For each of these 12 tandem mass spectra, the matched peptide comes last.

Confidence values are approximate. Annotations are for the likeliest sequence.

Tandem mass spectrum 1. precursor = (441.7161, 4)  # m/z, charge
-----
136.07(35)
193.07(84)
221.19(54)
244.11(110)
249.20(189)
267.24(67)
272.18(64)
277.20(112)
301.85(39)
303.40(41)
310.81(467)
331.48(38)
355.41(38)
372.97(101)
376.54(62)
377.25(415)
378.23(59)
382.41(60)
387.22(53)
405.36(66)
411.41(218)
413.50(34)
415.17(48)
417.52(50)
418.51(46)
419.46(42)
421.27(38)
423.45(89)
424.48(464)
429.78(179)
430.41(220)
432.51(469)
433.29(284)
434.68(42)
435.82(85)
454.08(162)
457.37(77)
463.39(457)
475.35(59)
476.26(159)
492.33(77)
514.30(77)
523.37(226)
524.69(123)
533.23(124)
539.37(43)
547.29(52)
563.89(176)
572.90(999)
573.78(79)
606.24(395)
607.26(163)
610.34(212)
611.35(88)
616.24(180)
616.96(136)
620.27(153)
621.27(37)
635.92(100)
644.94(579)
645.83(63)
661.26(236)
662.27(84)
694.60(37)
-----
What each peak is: [(377.25, "y3 +SDR"), (476.26, "y4 +V"), (533.23, "y5 +G"), (620.27, "y6 +S"), (310.81, "y6++"), (387.22, "b3 +DRD"), (661.26, "b5 +HH"), (523.37, "b9++"), (572.90, "b10++ +V"), (616.24, "b11++ +S"), (644.94, "b12++ +G"), (463.39, "b13+++ +V"), (563.89, "b10-H2O++"), (635.92, "b12-H2O++"), (244.11, "a2"), (454.08, "y9++ or y13-H2O+++"), (378.23, "y3 iso1"), (621.27, "y6 iso1"), (662.27, "b5 iso1")]
Match: DRDHHPVSTVSGVSDR
Confidence: almost certain
Not ruled out: nothing close
Residues the ladder does not order: D1-D3, P6-T9, S14-R16

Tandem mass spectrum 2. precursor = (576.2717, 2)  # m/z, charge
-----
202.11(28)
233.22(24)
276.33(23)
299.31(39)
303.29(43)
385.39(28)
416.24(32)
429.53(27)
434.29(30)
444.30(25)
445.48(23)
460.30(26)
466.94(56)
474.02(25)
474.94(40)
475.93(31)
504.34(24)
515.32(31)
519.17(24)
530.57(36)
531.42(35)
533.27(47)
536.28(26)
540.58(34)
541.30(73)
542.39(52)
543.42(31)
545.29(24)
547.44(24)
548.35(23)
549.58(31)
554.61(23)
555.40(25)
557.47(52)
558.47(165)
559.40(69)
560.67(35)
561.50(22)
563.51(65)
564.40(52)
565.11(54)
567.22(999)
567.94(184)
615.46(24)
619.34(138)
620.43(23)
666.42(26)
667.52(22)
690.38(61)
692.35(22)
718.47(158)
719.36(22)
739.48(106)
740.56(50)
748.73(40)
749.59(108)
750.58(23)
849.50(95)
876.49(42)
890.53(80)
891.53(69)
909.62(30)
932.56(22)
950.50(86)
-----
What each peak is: [(276.33, "y2 +TR"), (504.34, "y4 +DI"), (619.34, "y5 +D"), (718.47, "y6 +V"), (849.50, "y7 +M"), (950.50, "y8 +T"), (202.11, "b2 +SN"), (303.29, "b3 +T"), (434.29, "b4 +M"), (533.27, "b5 +V"), (876.49, "b8 +DDI"), (932.56, "y8-H2O"), (416.24, "b4-H2O"), (515.32, "b5-H2O"), (567.22, "p-H2O++"), (719.36, "y6 iso1")]
Match: SNTMVDDITR
Confidence: almost certain
Not ruled out: nothing close
Residues the ladder does not order: S1-N2, D7-I8, T9-R10

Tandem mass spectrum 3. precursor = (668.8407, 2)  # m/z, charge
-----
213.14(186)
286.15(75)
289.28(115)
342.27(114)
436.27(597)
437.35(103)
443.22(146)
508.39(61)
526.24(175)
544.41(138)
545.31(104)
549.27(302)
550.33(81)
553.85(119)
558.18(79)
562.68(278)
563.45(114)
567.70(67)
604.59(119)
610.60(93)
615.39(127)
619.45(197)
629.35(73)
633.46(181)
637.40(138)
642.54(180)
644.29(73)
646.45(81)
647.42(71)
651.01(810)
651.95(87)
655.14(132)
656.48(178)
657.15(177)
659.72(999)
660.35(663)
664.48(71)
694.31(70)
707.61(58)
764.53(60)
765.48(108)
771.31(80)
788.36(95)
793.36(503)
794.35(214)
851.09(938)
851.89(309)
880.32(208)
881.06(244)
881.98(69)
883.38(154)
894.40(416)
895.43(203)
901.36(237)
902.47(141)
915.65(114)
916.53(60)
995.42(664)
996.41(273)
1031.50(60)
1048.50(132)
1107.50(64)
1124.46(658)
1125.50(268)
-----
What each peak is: [(436.27, "y3 +FNR"), (549.27, "y4 +I"), (664.48, "y5 +D"), (793.36, "y6 +E"), (894.40, "y7 +T"), (995.42, "y8 +T"), (1124.46, "y9 +E"), (562.68, "y9++"), (619.45, "y10++ +L"), (213.14, "b2 +VL"), (342.27, "b3 +E"), (443.22, "b4 +T"), (544.41, "b5 +T"), (788.36, "b7 +ED"), (901.36, "b8 +I"), (1048.50, "b9 +F"), (1107.50, "y9-NH3"), (526.24, "b5-H2O"), (883.38, "b8-H2O"), (1031.50, "b9-NH3"), (659.72, "p-H2O++"), (437.35, "y3 iso1"), (550.33, "y4 iso1"), (794.35, "y6 iso1"), (895.43, "y7 iso1"), (902.47, "b8 iso1"), (996.41, "y8 iso1"), (1125.50, "y9 iso1")]
Match: VLETTEDIFNR
Confidence: almost certain
Not ruled out: nothing close
Residues the ladder does not order: N10-R11

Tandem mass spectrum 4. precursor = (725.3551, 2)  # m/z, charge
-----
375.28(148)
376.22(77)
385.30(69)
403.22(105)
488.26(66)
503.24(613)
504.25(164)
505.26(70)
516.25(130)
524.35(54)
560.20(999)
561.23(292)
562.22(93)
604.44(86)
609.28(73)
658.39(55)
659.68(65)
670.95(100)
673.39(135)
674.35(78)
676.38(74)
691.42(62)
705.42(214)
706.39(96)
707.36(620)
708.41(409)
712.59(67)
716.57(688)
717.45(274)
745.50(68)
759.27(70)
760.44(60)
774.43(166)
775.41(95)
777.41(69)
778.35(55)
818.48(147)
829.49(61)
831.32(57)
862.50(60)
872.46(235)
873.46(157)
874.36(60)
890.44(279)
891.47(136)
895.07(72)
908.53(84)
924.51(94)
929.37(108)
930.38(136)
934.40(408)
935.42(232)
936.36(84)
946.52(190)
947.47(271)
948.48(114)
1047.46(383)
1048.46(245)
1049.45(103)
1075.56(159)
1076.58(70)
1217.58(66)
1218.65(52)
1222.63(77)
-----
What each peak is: [(503.24, "y4"), (560.20, "y5 +G"), (673.39, "y6 +I"), (774.43, "y7 +T"), (934.40, "y8 +C(cam)"), (1047.46, "y9 +I"), (524.35, "y9++"), (1217.58, "y11 +GI"), (609.28, "y11++"), (403.22, "b4"), (516.25, "b5 +I"), (676.38, "b6 +C(cam)"), (777.41, "b7 +T"), (890.44, "b8 +I"), (947.47, "b9 +G"), (385.30, "b4-H2O"), (658.39, "b6-H2O"), (759.27, "b7-H2O"), (872.46, "b8-H2O"), (929.37, "b9-H2O"), (375.28, "a4"), (488.26, "a5"), (862.50, "a8"), (716.57, "p-H2O++"), (504.25, "y4 iso1"), (561.23, "y5 iso1"), (674.35, "y6 iso1"), (775.41, "y7 iso1"), (873.46, "b8-H2O iso1"), (891.47, "b8 iso1"), (935.42, "y8 iso1"), (948.48, "b9 iso1"), (1048.46, "y9 iso1"), (1218.65, "y11 iso1")]
Match: MTGIIC(cam)TIGPAC(cam)R
Confidence: almost certain
Not ruled out: nothing close
Residues the ladder does not order: M1-T2, G3-I4, P10-R13

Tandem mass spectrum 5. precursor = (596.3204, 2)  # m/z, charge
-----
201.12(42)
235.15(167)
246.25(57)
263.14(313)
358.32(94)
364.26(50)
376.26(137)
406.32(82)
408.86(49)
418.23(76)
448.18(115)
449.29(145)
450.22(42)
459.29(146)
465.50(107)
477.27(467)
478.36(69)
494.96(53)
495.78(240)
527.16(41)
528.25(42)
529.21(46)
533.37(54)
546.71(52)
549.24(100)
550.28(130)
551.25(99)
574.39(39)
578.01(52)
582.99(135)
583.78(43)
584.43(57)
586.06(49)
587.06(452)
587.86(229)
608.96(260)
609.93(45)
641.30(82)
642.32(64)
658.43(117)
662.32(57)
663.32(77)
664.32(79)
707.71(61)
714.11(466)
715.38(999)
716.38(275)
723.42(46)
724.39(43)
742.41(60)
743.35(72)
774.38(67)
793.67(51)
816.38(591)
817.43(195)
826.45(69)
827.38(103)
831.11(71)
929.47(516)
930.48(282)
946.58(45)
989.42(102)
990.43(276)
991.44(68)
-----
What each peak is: [(246.25, "y2 +AR"), (418.23, "y4 +GD"), (715.38, "y7 +PSI"), (816.38, "y8 +T"), (408.86, "y8++"), (929.47, "y9 +I"), (465.50, "y9++"), (263.14, "b2 +VY"), (376.26, "b3 +I"), (477.27, "b4 +T"), (574.39, "b5 +P"), (774.38, "b7 +SI"), (946.58, "b9 +GD"), (459.29, "b4-H2O"), (235.15, "a2"), (449.29, "a4"), (358.32, "y7++ or b3-H2O"), (587.06, "p-H2O++"), (478.36, "b4 iso1"), (716.38, "y7 iso1"), (817.43, "y8 iso1"), (930.48, "y9 iso1")]
Match: VYITPSIGDAR
Confidence: almost certain
Not ruled out: nothing close
Residues the ladder does not order: V1-Y2, S6-I7, G8-D9, A10-R11

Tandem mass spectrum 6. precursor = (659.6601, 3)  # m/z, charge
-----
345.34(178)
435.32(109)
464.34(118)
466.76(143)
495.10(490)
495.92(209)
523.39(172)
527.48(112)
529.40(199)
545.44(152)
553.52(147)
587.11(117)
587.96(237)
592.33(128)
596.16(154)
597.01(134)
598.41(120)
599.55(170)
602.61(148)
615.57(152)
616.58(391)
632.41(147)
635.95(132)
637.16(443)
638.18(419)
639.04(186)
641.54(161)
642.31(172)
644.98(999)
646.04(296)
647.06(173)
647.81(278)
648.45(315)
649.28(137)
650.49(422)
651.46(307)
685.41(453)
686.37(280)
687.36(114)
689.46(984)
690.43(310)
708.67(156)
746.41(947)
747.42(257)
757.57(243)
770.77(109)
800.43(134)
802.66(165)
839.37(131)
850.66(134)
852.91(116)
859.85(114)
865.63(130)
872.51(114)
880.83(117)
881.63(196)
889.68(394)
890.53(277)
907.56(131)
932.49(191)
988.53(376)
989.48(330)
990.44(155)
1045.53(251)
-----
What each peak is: [(464.34, "y4"), (592.33, "y6 +GA"), (689.46, "y7 +P"), (345.34, "y7++"), (746.41, "y8 +G"), (932.49, "y9 +W"), (466.76, "y9++"), (988.53, "b10"), (1045.53, "b11 +G"), (523.39, "b11++"), (616.58, "b12++ +W"), (644.98, "b13++ +G"), (757.57, "b16++ +PGA"), (865.63, "b18++ +DT"), (800.43, "b8-H2O"), (635.95, "b13-H2O++"), (495.10, "b10++ or y10++"), (889.68, "y18++ or b9"), (690.43, "y7 iso1")]
Match: VVLTSSC(cam)AAVGWGPGADTTK
Confidence: highly likely
Not ruled out: nothing close
Residues the ladder does not order: V1-V10, G15-A16, D17-T18, T19-K20

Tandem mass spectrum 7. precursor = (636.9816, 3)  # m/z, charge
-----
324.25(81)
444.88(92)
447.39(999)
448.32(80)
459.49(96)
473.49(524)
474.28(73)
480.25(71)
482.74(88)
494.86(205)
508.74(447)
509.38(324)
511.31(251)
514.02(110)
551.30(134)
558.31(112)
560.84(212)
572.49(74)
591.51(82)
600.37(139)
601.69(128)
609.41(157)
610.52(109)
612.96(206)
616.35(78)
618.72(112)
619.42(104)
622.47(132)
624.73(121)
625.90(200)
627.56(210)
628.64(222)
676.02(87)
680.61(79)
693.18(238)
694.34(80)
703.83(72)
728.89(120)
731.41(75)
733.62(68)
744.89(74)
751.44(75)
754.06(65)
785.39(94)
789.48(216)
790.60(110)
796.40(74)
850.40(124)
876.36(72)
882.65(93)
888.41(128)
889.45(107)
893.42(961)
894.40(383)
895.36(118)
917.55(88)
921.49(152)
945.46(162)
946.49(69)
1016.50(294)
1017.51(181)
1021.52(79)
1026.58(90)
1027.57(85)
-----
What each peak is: [(796.40, "y6"), (893.42, "y7 +P"), (447.39, "y7++"), (482.74, "y8++ +A"), (1021.52, "y9 +G"), (511.31, "y9++"), (560.84, "y10++ +V"), (731.41, "y13++ +DLI"), (789.48, "b7"), (888.41, "b8 +V"), (444.88, "b8++"), (945.46, "b9 +G"), (473.49, "b9++"), (1016.50, "b10 +A"), (508.74, "b10++"), (703.83, "b13++ +PYE"), (876.36, "y7-NH3"), (790.60, "b7 iso1"), (894.40, "y7 iso1"), (946.49, "b9 iso1"), (1017.51, "b10 iso1")]
Match: DGFKDLIVGAPYEQDNK
Confidence: almost certain
Not ruled out: nothing close
Residues the ladder does not order: D1-K4, D5-I7, Y12-E13, Q14-K17

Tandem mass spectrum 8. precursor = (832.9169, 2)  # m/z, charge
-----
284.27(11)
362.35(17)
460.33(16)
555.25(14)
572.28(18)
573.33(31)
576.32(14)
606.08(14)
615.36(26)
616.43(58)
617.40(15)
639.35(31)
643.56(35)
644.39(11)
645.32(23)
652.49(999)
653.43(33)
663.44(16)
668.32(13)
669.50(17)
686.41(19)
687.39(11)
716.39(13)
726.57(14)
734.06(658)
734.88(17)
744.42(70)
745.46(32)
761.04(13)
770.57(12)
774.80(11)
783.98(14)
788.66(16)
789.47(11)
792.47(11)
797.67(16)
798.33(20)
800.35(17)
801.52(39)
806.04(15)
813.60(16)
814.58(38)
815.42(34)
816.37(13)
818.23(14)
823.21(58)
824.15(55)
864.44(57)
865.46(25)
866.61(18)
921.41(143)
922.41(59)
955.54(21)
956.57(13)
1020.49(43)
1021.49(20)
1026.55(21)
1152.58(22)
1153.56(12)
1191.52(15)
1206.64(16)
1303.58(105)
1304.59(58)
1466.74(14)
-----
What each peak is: [(639.35, "y6"), (864.44, "y9 +PGA"), (921.41, "y10 +G"), (1020.49, "y11 +V"), (652.49, "y14++ +PGE"), (734.06, "y15++ +Y"), (645.32, "b6"), (744.42, "b7 +V"), (801.52, "b8 +G"), (955.54, "b10 +PG"), (1026.55, "b11 +A"), (1303.58, "y14 or b14"), (745.46, "b7 iso1"), (865.46, "y9 iso1"), (922.41, "y10 iso1"), (956.57, "b10 iso1"), (1021.49, "y11 iso1")]
Match: VVYPGEVGPGAGYGSQK
Confidence: almost certain
Not ruled out: nothing close
Residues the ladder does not order: P4-E6, P9-G10, G12-K17

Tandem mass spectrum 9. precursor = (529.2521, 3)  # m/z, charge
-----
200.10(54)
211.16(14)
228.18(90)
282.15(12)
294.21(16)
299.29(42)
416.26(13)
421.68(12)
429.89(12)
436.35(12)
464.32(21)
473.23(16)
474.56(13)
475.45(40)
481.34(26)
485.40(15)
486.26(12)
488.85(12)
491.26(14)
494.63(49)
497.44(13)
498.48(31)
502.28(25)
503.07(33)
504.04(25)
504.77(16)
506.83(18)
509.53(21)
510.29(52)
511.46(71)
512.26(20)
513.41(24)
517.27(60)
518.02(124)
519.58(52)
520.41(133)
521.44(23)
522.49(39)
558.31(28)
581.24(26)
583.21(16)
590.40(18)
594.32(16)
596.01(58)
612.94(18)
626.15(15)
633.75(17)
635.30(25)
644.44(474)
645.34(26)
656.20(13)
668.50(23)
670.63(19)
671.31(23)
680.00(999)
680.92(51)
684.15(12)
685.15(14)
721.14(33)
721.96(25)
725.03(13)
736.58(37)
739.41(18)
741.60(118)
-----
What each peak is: [(510.29, "y4"), (581.24, "y5 +A"), (596.01, "y10++"), (644.44, "y11++ +P"), (680.00, "y12++ +A"), (736.58, "y13++ +L"), (228.18, "b2 +NL"), (299.29, "b3 +A"), (200.10, "a2")]
Match: NLAPHWQSAASEM(ox)K
Confidence: almost certain
Not ruled out: nothing close
Residues the ladder does not order: H5-A9, S11-K14

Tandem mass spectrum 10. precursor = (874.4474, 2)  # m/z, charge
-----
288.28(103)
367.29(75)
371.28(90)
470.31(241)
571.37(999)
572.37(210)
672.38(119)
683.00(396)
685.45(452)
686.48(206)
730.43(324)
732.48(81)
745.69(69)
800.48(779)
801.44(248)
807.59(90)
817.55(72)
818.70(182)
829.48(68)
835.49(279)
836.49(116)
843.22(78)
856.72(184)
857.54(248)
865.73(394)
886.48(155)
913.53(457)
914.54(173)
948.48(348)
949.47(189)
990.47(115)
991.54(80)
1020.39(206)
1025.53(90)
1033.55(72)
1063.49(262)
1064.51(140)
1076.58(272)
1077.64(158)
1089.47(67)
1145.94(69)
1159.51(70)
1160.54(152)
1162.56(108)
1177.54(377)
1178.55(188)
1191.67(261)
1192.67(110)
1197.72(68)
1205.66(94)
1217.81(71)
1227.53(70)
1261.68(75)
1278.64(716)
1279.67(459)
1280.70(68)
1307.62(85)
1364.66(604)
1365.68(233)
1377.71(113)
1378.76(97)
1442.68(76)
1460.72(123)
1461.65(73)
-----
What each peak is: [(288.28, "y2 +LR"), (571.37, "y5 +PSV"), (685.45, "y6 +N"), (800.48, "y7 +D"), (913.53, "y8 +L"), (1076.58, "y9 +Y"), (1191.67, "y10 +D"), (1278.64, "y11 +S"), (1377.71, "y12 +V"), (371.28, "b4"), (470.31, "b5 +V"), (672.38, "b7 +SD"), (835.49, "b8 +Y"), (948.48, "b9 +L"), (1063.49, "b10 +D"), (1177.54, "b11 +N"), (1460.72, "b14 +PSV"), (1261.68, "y11-NH3"), (817.55, "b8-H2O"), (1159.51, "b11-H2O"), (1160.54, "b11-NH3"), (1442.68, "b14-H2O"), (865.73, "p-H2O++"), (572.37, "y5 iso1"), (686.48, "y6 iso1"), (801.44, "y7 iso1"), (836.49, "b8 iso1"), (914.54, "y8 iso1"), (949.47, "b9 iso1"), (1064.51, "b10 iso1"), (1077.64, "y9 iso1"), (1178.55, "b11 iso1"), (1192.67, "y10 iso1"), (1279.67, "y11 iso1"), (1378.76, "y12 iso1"), (1461.65, "b14 iso1")]
Match: AADLVSDYLDNPSVLR
Confidence: almost certain
Not ruled out: nothing close
Residues the ladder does not order: A1-L4, P12-V14, L15-R16

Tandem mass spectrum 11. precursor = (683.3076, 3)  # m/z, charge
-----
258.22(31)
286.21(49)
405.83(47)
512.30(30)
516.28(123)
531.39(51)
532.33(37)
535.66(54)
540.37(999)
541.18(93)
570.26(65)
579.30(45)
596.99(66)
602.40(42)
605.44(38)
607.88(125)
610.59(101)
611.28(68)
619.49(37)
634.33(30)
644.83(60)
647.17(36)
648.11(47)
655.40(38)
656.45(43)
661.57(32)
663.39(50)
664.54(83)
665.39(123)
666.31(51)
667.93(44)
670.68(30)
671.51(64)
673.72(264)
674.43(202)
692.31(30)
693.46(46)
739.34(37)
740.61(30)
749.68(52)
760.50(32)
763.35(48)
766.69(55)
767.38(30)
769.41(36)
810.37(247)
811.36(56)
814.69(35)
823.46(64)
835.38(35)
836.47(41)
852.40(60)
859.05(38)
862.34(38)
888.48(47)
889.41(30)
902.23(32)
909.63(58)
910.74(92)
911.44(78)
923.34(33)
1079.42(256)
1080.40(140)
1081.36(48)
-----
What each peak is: [(516.28, "y4"), (663.39, "y5 +M(ox)"), (810.37, "y6 +F"), (909.63, "y7 +V"), (823.46, "y14++"), (859.05, "y15++ +A"), (664.54, "b6"), (811.36, "y6 iso1")]
Match: DSEAFNSATDTVFM(ox)PFPR
Confidence: highly likely
Not ruled out: nothing close
Residues the ladder does not order: D1-E3, F5-N6, S7-T11, P15-R18

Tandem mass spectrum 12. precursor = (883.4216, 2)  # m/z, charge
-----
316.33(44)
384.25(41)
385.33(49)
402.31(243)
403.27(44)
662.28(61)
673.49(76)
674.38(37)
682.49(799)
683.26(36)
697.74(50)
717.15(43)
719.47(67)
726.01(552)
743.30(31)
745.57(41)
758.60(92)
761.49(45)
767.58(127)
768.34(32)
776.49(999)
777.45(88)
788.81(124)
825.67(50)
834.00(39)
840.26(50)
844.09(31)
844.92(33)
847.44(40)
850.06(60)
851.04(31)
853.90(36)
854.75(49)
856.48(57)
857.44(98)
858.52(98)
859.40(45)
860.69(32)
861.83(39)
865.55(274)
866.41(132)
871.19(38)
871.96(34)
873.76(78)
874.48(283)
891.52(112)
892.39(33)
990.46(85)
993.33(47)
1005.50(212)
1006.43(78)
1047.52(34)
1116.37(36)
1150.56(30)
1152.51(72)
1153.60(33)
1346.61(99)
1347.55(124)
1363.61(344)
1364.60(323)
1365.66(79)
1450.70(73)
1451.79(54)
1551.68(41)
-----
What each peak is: [(402.31, "y4"), (662.28, "y6 +PY"), (719.47, "y7 +G"), (776.49, "y8 +G"), (1005.50, "y10 +DN"), (1152.51, "y11 +F"), (1363.61, "y13 +PN"), (682.49, "y13++"), (1450.70, "y14 +S"), (726.01, "y14++"), (1551.68, "y15 +T"), (316.33, "b3 +TIT"), (403.27, "b4 +S"), (761.49, "b7 +PNF"), (990.46, "b9 +DN"), (1047.52, "b10 +G"), (384.25, "y4-H2O"), (767.58, "y15-H2O++"), (1347.55, "b13-NH3"), (1346.61, "b13-H2O or y13-NH3"), (874.48, "p-H2O++"), (777.45, "y8 iso1"), (1006.43, "y10 iso1"), (1153.60, "y11 iso1"), (1451.79, "y14 iso1")]
Match: TITSPNFDNGGPYPTGK
Confidence: almost certain
Not ruled out: nothing close
Residues the ladder does not order: T1-I2, P5-N6, D8-N9, P12-Y13, P14-K17

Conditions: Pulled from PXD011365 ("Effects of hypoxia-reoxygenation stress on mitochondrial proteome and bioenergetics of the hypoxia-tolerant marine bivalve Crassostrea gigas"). The biological source of the sample is Magallana gigas. Cleavage enzyme: trypsin. Fragment masses are of low resolution, good to about 0.5 m/z.